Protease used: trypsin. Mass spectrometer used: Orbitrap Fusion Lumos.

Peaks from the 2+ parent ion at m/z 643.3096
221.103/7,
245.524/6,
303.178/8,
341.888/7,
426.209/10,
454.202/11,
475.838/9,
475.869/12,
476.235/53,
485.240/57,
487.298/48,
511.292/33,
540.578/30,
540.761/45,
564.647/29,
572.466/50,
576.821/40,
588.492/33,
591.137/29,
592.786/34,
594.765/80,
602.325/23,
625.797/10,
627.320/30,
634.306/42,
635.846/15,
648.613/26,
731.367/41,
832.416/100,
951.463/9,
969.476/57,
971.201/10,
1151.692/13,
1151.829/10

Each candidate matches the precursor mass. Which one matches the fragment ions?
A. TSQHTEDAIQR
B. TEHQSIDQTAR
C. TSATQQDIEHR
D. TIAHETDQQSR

(A)
Looking at matched b and y ions, we get 9 for A, 1 for B, 1 for C and 1 for D.

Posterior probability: 99%
Fragment ions:
303.178 y2
426.209 a4
454.202 b4
476.235 y8-H2O++
485.240 y8++
487.298 y4
540.761 y9-NH3++
592.786 y10++
602.325 y5
634.306 parent-H2O++
731.367 y6
832.416 y7
951.463 y8-H2O
969.476 y8